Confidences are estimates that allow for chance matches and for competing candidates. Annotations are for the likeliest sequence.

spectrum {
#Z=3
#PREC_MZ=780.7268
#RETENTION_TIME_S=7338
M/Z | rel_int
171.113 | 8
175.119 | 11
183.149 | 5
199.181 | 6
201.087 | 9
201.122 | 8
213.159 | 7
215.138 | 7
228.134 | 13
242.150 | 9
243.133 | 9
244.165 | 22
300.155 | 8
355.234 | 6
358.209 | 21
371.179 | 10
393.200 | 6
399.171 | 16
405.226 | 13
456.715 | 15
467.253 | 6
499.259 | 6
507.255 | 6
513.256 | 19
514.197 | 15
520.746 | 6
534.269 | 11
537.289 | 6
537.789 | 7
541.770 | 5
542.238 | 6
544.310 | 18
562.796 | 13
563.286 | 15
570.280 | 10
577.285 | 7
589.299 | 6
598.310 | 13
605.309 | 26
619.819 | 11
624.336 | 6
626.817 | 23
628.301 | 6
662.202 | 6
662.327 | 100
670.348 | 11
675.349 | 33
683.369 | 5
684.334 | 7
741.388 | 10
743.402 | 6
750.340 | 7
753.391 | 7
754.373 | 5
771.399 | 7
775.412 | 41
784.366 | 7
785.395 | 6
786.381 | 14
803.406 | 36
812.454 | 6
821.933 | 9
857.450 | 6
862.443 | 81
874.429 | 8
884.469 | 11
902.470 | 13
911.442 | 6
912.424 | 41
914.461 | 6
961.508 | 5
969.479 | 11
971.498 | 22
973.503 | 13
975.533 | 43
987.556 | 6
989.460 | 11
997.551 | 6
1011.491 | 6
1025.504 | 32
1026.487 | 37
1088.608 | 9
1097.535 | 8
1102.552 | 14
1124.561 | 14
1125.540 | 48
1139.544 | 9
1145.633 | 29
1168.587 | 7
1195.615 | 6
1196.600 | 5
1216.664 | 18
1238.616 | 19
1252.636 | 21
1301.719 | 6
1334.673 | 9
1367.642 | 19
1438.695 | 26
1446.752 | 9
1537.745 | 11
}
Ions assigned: 244.165 -> y2 +PK | 358.209 -> y3 +N | 544.310 -> y5 +SV | 675.349 -> y6 +M | 803.406 -> y7 +Q | 902.470 -> y8 +V | 973.503 -> y9 +A | 1102.552 -> y10 +E | 821.933 -> y15++ | 857.450 -> y16++ +A | 971.498 -> y18++ +DL | 399.171 -> b4 | 514.197 -> b5 +D | 911.442 -> b9 | 1125.540 -> b11 +DV | 1238.616 -> b12 +L | 619.819 -> b12++ | 1367.642 -> b13 +E | 684.334 -> b13++ | 1438.695 -> b14 +A | 1537.745 -> b15 +V | 1097.535 -> b21++ | 785.395 -> y7-H2O | 786.381 -> y7-NH3 | 393.200 -> y7-H2O++ | 884.469 -> y8-H2O | 242.150 -> internal-LAG | 300.155 -> internal-AID
Proposed peptide: C(+39.99)AAIDLAGRDVLEAVQMSVNPK (moderate, 70%)
Observed mass: 2339.159 Da

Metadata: The sample was prepared from Bacillus atrophaeus ATCC 9372. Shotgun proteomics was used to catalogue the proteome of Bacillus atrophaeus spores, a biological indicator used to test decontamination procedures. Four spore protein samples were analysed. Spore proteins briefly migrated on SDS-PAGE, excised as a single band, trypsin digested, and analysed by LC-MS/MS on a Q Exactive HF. Conditions of this sample: strain: ATCC 9372; material: spores; extract: SDS-PAGE single band, trypsin digest. Digestion of the proteins employed trypsin. Instrument of acquisition: Q Exactive HF.